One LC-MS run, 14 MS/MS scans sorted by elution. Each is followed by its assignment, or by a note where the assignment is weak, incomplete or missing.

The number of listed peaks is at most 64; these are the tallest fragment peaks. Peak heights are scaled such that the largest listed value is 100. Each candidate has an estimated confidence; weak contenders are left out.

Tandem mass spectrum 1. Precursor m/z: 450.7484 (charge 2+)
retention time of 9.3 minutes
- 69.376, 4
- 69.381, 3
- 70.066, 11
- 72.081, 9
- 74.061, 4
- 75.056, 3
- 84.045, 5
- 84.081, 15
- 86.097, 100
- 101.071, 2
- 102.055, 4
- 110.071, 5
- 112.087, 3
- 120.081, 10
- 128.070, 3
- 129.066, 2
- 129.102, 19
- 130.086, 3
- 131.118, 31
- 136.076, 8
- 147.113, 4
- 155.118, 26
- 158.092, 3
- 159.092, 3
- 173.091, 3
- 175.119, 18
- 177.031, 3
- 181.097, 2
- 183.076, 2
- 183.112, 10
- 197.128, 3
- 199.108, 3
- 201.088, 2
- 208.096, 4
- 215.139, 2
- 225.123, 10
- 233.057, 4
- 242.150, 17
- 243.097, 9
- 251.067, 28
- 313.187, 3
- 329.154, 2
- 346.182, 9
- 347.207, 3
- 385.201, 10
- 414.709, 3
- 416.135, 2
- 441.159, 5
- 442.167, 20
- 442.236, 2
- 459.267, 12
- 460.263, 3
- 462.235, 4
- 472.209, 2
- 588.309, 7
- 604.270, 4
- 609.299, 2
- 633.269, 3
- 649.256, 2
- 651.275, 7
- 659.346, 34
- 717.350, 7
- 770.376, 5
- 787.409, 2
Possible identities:
* LQAELGNR | high
Matched intensity: 46%
Cleavages seen: 6 of 7
Observed mass: 899.482 Da
Peak annotations:
imm. L/I	86.10
y6+	659.35
y1+	175.12
b2+	242.15
y4+	459.27
y7-H2O++	385.20
b2-NH3+	225.12
y3+	346.18
y5+	588.31
y7-NH3+	770.38
imm. E-H2O	84.05
imm. E	102.06
b3+	313.19
y1-NH3+	158.09
imm. R-NH3	112.09
int. AE-CO	173.09
imm. Q	101.07
int. AE	201.09
y7+	787.41
int. AE-H2O	183.08
y3-NH3+	329.15

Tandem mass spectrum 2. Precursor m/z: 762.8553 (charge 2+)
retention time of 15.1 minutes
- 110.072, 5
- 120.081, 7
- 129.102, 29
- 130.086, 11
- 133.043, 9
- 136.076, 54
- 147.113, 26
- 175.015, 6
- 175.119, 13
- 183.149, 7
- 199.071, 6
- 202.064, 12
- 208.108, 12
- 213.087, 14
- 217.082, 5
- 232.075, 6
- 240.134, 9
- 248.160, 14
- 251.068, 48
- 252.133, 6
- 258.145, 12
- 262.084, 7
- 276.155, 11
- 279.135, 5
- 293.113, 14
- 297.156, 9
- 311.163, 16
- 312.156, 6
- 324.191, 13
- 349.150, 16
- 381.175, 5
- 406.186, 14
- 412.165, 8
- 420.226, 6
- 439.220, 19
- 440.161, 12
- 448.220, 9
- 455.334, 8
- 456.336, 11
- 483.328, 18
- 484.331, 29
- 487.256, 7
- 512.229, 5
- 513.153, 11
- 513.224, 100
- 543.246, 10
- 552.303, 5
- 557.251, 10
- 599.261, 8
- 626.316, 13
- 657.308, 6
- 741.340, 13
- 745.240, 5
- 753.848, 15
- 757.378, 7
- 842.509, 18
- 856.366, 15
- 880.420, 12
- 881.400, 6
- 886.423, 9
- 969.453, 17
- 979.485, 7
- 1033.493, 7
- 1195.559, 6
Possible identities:
* QPAC(+57.02)VIDN(+0.98)GTGYTK | high
Matched intensity: 29%
Cleavages seen: 7 of 13
Observed mass: 1523.696 Da
Peak annotations:
imm. Y	136.08
y1-H2O+	129.10
y1+	147.11
y9+	969.45
parent-H2O++	753.85
y8+	856.37
y2+	248.16
y6+	626.32
y7+	741.34
b2-H2O+	208.11
b4-NH3+	440.16
y1-NH3+	130.09
imm. C(cam)	133.04
b3+	297.16

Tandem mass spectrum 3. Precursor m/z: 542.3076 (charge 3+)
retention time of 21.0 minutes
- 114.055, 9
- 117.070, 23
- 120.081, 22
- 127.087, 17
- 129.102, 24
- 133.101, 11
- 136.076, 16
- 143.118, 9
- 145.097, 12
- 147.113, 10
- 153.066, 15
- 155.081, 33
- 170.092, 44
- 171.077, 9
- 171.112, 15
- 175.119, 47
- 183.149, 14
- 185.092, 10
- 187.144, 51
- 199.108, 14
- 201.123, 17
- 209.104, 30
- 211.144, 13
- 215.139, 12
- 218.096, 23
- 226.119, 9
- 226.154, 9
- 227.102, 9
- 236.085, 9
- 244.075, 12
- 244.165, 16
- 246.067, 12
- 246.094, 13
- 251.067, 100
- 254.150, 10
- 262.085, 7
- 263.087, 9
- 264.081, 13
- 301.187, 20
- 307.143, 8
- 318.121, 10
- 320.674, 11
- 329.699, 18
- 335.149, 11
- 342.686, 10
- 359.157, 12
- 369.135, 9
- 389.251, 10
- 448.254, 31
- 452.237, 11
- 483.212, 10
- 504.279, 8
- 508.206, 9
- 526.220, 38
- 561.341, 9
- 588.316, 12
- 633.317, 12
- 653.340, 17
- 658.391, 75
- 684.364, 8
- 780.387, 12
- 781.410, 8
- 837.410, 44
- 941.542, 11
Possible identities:
* VAN(+0.98)KKDPNVPLFGPK | low
* VANKKDPN(+0.98)VPLFGPK | low
Observed mass: 1623.901 Da
Peak annotations under the best match:
y6+	658.39
y4+	448.25
y1-H2O+	129.10
imm. F	120.08
y3+	301.19
y6++	329.70
y2+	244.17
b2+	171.11
b4-NH3++	199.11
y1+	147.11
y5+	561.34
y2-H2O+	226.15
a2+	143.12

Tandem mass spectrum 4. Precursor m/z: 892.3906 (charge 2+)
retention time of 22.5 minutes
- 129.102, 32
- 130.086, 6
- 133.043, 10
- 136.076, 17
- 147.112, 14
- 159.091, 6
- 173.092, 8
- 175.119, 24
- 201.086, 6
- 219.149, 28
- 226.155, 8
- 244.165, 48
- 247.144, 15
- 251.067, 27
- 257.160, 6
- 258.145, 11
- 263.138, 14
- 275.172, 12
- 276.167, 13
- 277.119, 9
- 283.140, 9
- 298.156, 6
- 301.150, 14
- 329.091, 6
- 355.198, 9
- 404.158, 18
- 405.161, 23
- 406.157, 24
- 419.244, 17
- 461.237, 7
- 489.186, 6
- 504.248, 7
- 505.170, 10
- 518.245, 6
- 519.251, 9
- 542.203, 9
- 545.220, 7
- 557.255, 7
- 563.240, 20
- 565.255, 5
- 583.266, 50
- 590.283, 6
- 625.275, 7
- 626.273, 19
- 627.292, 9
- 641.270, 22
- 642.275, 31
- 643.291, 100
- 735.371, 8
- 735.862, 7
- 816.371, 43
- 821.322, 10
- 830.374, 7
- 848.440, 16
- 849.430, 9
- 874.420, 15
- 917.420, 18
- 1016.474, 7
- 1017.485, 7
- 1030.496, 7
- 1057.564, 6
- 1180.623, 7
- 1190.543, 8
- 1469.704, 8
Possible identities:
* VFEGC(+57.02)C(+57.02)LTPEEADQK with an M+1 precursor | high
Matched intensity: 23%
Cleavages seen: 9 of 14
Observed mass: 1782.767 Da (M+1 peak)
Peak annotations:
y7+	816.37
y1-H2O+	129.10
a2+	219.15
y8+	917.42
b2+	247.14
y1+	147.11
y2+	275.17
y2-NH3+	258.15
imm. C(cam)	133.04
y10+	1190.54
y4+	461.24
y9+	1030.50
y2-H2O+	257.16
y5+	590.28
y1-NH3+	130.09

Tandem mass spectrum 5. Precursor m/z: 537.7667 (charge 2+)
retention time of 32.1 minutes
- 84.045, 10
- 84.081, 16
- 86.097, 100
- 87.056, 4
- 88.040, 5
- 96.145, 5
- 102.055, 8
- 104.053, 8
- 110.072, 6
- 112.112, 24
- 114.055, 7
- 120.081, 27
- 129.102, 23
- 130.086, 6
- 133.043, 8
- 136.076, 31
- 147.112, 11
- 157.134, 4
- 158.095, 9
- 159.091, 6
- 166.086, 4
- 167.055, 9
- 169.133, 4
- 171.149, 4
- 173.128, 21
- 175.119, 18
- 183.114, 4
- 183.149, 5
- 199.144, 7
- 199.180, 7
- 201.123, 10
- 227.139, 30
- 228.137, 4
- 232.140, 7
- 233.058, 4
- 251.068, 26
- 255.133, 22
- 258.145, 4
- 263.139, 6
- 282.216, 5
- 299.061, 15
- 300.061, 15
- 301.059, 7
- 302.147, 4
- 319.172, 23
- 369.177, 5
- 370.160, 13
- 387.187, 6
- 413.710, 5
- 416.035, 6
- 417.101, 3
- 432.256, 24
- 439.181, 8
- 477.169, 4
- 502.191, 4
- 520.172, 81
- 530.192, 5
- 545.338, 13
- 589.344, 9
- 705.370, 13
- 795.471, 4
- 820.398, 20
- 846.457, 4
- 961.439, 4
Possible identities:
* (+26.02)-VEDC(+57.02)LREK | fairly high
Matched intensity: 41%
Cleavages seen: 5 of 7
Observed mass: 1073.519 Da
Peak annotations:
imm. L/I	86.10
a2+	227.14
y3+	432.26
y1-H2O+	129.10
b2+	255.13
y6+	820.40
imm. K-NH3	84.08
b3+	370.16
y5+	705.37
y4+	545.34
y1+	147.11
imm. E-H2O	84.05
imm. E	102.06
imm. C(cam)	133.04
y1-NH3+	130.09
b4+	530.19
imm. D	88.04
y2-H2O+	258.15

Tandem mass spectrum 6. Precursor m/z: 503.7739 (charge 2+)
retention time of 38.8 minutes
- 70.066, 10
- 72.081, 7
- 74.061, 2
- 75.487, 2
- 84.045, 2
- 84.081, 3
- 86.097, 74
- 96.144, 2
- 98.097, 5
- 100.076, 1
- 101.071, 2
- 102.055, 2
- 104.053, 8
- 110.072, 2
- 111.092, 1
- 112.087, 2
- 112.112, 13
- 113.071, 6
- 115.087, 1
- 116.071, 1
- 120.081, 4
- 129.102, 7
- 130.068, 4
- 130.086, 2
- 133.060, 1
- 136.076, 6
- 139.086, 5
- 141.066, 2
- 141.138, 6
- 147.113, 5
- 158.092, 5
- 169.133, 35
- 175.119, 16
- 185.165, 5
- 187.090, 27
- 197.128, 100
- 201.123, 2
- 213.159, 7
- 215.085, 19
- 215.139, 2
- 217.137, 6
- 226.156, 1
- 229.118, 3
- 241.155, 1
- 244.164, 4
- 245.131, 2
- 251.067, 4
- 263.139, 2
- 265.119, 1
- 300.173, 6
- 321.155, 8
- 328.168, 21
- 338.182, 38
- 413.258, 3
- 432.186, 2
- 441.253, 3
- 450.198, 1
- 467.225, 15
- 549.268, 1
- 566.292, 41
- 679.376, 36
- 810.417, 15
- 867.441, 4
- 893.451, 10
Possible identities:
* (+26.02)-LGMIVEYR | fairly high
Matched intensity: 77%
Cleavages seen: 7 of 7
Observed mass: 1005.533 Da
Peak annotations:
b2+	197.13
imm. L/I	86.10
y4+	566.29
y2+	338.18
y5+	679.38
a2+	169.13
b3+	328.17
y1+	175.12
y6+	810.42
y3+	467.23
a1+	112.11
imm. M	104.05
y2-NH3+	321.16
int. IV	213.16
imm. V	72.08
imm. Y	136.08
int. MI-CO	217.14
a3+	300.17
y1-NH3+	158.09
int. IV-CO	185.17
y7+	867.44
int. VE	229.12
a4+	413.26
b4+	441.25
int. MI	245.13
imm. E-H2O	84.05
int. VE-CO	201.12
imm. E	102.06
imm. R-NH3	112.09
y3-NH3+	450.20
y4-NH3+	549.27

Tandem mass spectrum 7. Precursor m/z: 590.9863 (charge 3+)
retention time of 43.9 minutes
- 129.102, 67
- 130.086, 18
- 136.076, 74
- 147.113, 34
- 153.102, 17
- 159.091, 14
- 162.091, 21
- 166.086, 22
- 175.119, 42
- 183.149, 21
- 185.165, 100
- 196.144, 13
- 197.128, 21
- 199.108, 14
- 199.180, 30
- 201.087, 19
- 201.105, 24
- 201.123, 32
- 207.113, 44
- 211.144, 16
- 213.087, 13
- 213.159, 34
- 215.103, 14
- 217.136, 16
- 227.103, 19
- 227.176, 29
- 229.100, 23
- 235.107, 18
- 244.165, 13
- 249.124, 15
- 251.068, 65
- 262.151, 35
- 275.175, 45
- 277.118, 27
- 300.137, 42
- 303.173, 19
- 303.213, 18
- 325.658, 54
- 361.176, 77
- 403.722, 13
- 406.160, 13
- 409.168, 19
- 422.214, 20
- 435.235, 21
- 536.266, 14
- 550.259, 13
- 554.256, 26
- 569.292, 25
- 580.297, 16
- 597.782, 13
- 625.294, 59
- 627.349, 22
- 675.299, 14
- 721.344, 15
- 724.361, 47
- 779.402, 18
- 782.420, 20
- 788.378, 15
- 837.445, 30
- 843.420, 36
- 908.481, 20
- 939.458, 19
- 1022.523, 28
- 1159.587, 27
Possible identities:
* LVPMAVHNALVAYESR with an M+1 precursor | high
Matched intensity: 35%
Cleavages seen: 10 of 15
Observed mass: 1769.937 Da (M+1 peak)
Peak annotations:
a2+	185.17
imm. Y	136.08
y5+	625.29
y6+	724.36
int. PMA	300.14
y1+	175.12
y2+	262.15
b2+	213.16
y7+	837.45
y9+	1022.52
y10+	1159.59
y4+	554.26
y8+	908.48
int. AVHN	422.21
y14++	779.40
y10++	580.30
int. PMAVH	536.27

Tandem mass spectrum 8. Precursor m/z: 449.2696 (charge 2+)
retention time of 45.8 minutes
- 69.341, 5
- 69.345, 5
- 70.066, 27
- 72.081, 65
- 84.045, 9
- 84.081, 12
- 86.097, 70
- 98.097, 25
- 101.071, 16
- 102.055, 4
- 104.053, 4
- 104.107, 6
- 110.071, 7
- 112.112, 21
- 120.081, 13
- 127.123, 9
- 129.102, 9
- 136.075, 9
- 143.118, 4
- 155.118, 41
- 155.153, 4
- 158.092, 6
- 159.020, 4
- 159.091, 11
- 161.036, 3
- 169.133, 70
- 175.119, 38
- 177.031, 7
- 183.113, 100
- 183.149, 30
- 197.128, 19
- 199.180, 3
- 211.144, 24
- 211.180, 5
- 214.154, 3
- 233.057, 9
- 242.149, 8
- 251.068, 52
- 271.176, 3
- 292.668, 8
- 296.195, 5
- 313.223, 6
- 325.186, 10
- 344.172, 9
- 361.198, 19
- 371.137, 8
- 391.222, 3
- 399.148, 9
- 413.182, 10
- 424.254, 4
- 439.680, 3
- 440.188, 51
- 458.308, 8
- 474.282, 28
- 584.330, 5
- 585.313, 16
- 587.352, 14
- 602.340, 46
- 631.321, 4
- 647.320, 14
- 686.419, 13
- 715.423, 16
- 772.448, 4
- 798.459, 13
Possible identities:
* (+26.02)-VGLQIWR | medium
* (+26.02)-VGIQIWR | very low
The I/L forms fit the peaks equally well.
Observed mass: 896.525 Da
Peak annotations under the best match:
b2+	183.11
imm. L/I	86.10
imm. V	72.08
y4+	602.34
a2+	155.12
y1+	175.12
y3+	474.28
a1+	98.10
y2+	361.20
imm. Q	101.07
y4-NH3+	585.31
y5+	715.42
imm. W	159.09
y2-NH3+	344.17
imm. Q-NH3	84.05
int. LQ	242.15
y1-NH3+	158.09
b3+	296.20
y4-H2O+	584.33
y6+	772.45
b4+	424.25
int. LQ-CO	214.15

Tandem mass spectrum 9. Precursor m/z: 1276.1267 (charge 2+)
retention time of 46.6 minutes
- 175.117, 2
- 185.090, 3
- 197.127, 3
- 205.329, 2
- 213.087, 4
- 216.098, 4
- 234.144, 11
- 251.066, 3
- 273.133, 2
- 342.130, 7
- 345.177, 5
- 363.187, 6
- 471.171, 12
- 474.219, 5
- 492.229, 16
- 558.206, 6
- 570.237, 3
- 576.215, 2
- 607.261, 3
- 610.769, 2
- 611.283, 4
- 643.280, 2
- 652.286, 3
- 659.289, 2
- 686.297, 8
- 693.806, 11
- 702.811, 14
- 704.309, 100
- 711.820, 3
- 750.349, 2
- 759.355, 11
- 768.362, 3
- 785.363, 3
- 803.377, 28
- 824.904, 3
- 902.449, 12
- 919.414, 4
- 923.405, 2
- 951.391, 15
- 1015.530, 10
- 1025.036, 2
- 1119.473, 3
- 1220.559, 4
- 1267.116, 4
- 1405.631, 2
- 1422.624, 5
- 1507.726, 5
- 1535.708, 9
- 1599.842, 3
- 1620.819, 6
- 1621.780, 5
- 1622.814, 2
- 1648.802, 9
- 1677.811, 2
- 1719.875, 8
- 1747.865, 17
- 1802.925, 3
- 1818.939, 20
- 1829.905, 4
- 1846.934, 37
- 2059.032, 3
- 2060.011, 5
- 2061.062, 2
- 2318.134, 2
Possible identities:
* NWSDRYEPATTTIIVVPDEESK with an M+1 precursor | high
Matched intensity: 85%
Cleavages seen: 12 of 21
Observed mass: 2550.239 Da (M+1 peak)
Peak annotations:
y6+	704.31
b16+	1846.93
y7+	803.38
a16+	1818.94
b15+	1747.87
y4+	492.23
b7+	951.39
b12-H2O++	702.81
y8+	902.45
int. PDEE	471.17
b13-H2O++	759.36
y2+	234.14
y9+	1015.53
b14+	1648.80
b13+	1535.71
y6-H2O+	686.30
a15+	1719.88
int. PDE	342.13
y3+	363.19
int. PDEES	558.21
a13+	1507.73
y3-H2O+	345.18
y4-H2O+	474.22
b12+	1422.62
parent-NH3++	1267.12
int. PD	213.09
b16-NH3+	1829.91
y15+	1599.84
b12++	711.82
y5+	607.26
b18+	2059.03
b9+	1119.47
y7-H2O+	785.36
b14++	824.90
b13++	768.36
b11-H2O++	652.29
int. VP	197.13
int. PD-CO	185.09
a7+	923.41
a2+	273.13
b5+	659.29

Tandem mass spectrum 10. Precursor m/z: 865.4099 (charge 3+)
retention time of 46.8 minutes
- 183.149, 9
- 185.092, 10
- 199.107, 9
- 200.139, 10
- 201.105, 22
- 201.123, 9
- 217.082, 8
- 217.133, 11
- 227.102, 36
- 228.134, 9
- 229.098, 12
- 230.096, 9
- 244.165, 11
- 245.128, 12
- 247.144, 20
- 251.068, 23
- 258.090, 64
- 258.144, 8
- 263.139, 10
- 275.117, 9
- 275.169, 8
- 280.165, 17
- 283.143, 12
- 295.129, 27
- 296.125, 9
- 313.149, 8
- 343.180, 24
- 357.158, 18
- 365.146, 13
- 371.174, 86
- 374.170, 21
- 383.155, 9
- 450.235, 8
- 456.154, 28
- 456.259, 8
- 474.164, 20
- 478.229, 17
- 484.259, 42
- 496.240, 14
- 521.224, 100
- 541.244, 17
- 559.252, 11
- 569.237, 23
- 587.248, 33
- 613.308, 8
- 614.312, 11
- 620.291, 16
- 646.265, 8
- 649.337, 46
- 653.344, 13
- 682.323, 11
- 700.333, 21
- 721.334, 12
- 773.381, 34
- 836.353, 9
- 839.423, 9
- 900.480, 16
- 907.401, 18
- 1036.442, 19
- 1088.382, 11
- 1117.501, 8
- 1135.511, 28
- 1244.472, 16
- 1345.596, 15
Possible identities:
* MTVAHLWYDNNIVEADTSEEQK with an M+1 precursor | fairly high
Matched intensity: 14%
Cleavages seen: 11 of 21
Observed mass: 2593.208 Da (M+1 peak)
Peak annotations:
y10+	1135.51
y9+	1036.44
y8+	907.40
y5+	620.29
b11+	1345.60
b6+	653.34
y6+	721.33
b9++	559.25
y7+	836.35
b7+	839.42
y2+	275.17
b9+	1117.50
y2-NH3+	258.14

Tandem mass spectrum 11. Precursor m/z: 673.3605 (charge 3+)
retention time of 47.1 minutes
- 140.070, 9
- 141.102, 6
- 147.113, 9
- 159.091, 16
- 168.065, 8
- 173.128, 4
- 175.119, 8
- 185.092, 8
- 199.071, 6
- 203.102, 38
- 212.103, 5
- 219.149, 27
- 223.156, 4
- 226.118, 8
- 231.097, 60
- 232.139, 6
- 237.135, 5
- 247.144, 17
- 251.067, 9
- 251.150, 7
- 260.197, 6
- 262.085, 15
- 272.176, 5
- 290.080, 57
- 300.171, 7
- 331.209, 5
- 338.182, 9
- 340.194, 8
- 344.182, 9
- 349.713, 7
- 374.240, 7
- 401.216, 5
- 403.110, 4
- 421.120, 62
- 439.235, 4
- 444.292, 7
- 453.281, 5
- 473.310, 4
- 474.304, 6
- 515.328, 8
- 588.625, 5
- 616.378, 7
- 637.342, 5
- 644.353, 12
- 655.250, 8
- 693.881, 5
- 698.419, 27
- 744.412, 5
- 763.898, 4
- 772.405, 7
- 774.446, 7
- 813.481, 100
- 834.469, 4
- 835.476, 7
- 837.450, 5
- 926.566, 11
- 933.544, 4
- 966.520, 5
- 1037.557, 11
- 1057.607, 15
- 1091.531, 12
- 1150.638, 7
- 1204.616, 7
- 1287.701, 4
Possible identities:
* TELWTVHLAMHPQVNLK with an M+1 precursor | high
Matched intensity: 33%
Cleavages seen: 14 of 16
Observed mass: 2017.060 Da (M+1 peak)
Peak annotations:
b2+	231.10
a2+	203.10
y6+	698.42
imm. W	159.09
y11++	644.35
y9+	1037.56
y1+	147.11
b3+	344.18
int. TVH	338.18
y10+	1150.64
y7+	835.48
y6++	349.71
y3+	374.24
y2+	260.20
y13++	744.41
y14++	837.45
y12++	693.88
y8+	966.52
int. LWT	401.22
y11+	1287.70
y4+	473.31

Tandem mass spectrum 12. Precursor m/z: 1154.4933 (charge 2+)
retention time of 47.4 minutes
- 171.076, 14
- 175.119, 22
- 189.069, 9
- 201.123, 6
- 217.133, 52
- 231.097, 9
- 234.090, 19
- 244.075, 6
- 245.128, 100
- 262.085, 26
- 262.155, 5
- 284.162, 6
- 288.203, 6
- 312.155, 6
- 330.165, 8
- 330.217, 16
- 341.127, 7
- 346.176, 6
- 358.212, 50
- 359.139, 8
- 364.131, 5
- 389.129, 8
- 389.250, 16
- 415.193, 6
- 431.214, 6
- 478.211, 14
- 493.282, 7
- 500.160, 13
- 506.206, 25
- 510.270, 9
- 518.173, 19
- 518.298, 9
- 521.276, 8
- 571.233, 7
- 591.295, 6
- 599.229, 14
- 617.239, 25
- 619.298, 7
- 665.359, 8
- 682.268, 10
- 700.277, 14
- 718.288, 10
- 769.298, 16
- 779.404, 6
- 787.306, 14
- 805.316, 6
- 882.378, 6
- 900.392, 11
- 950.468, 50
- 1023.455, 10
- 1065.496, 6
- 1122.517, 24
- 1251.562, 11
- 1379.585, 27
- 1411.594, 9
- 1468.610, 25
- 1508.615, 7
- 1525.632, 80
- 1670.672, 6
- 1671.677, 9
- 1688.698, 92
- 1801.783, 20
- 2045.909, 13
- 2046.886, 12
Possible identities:
* C(+57.02)TPFIYGGC(+57.02)EGN(+0.98)GNNFETLR with an M+1 precursor | fairly high
Matched intensity: 70%
Cleavages seen: 17 of 19
Observed mass: 2306.972 Da (M+1 peak)
Peak annotations:
int. PF	245.13
y15+	1688.70
y14+	1525.63
int. PF-CO	217.13
int. PFI	358.21
y8+	950.47
b2+	262.09
b4+	506.21
y13+	1468.61
y10+	1122.52
y1+	175.12
y16+	1801.78
a2+	234.09
y3+	389.25
a4+	478.21
y18+	2045.91
y11+	1251.56
y18++	1023.46
y15-NH3+	1671.68
int. ET	231.10
y4+	518.30
y12+	1411.59
y5+	665.36
b3+	359.14
int. PFIY	521.28
b3-H2O+	341.13
y14-NH3+	1508.62
b2-H2O+	244.08
y2+	288.20
int. TPF	346.18
y9+	1065.50
y6+	779.40
y15-H2O+	1670.67

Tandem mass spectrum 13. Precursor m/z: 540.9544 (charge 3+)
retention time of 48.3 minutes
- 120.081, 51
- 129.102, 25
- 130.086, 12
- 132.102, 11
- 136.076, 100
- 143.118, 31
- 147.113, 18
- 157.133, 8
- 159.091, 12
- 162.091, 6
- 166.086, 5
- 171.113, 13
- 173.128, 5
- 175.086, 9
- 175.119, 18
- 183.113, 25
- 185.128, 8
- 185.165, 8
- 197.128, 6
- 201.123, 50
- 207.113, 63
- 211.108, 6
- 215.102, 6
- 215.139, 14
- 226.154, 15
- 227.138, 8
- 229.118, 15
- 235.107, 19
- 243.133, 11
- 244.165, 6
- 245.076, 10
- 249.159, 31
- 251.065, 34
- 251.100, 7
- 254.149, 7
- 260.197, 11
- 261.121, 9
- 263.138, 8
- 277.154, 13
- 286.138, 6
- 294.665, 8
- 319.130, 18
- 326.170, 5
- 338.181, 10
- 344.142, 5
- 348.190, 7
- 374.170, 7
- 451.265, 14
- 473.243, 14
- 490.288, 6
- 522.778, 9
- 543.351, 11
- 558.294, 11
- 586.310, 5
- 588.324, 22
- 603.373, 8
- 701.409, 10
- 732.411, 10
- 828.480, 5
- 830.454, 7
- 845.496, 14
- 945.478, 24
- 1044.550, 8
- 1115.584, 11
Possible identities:
* EVYLAVDELHIYR with an M+1 precursor | high
Matched intensity: 37%
Cleavages seen: 10 of 12
Observed mass: 1619.841 Da (M+1 peak)
Peak annotations:
imm. Y	136.08
a2+	201.12
y7+	945.48
y4+	588.32
y1+	175.12
b2+	229.12
y7++	473.24
y3+	451.27
y9+	1115.58
y9++	558.29
y5+	701.41
y2+	338.18
y8++	522.78
y4++	294.67
y8+	1044.55
int. YLA	348.19
y6+	830.45
b3-H2O+	374.17
int. AVD	286.14
b2-H2O+	211.11

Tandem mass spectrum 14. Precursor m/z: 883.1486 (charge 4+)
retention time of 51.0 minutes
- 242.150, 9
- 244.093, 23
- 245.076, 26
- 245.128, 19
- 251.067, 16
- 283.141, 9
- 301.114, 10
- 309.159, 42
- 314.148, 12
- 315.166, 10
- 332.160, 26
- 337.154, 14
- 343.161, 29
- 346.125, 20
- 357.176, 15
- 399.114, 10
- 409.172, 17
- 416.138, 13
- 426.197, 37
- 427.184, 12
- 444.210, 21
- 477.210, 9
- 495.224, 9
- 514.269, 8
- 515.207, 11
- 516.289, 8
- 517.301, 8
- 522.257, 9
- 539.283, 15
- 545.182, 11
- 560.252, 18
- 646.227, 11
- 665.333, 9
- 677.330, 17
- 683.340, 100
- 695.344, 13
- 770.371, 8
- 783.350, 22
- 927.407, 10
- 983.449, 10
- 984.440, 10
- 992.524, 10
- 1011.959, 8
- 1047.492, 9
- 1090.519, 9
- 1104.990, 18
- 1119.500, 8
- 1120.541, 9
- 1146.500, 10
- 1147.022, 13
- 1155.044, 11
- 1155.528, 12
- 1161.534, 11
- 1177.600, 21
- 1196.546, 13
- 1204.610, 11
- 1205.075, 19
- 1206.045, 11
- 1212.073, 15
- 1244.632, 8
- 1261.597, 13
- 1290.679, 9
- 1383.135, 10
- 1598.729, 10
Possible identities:
* DNLTLWTADHPSEEADRGETAVLQDVGNEDET with an M+2 precursor | low
Observed mass: 3528.565 Da (M+2 peak)
Peak annotations:
b4-H2O+	426.20
b3+	343.16
b4+	444.21
y3-H2O+	346.13
b22++	1205.08
b5-H2O+	539.28
int. LQD	357.18
b21-NH3++	1147.02
b22-NH3++	1196.55
b23++	1261.60
b4-NH3+	427.18
b21++	1155.53
y6-H2O+	646.23
b21-H2O++	1146.50
b25++	1383.14
a3+	315.17
int. GNE	301.11
y10+	1119.50

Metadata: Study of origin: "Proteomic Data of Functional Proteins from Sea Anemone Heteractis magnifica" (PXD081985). Proteins of the sea anemone Heteractis magnifica tentacle and column were profiled by integrating transcriptome and shotgun proteomics to catalogue venom and functional protein families. This deposit holds tissue proteome runs; the tissues were compared descriptively. Tissue lysed in urea buffer with protease inhibitors, 10 kDa ultrafiltration, TCEP reduction, iodoacetamide alkylation, acetone precipitation, trypsin digestion, C18 desalting; Easy-nanoLC 1200 with Q Exactive Plus, positive mode, HCD data-dependent acquisition. Recorded for this sample: organism: Heteractis magnifica; material: tentacle tissue. Enzymatic digestion was performed using trypsin. The spectra were recorded with HCD fragmentation.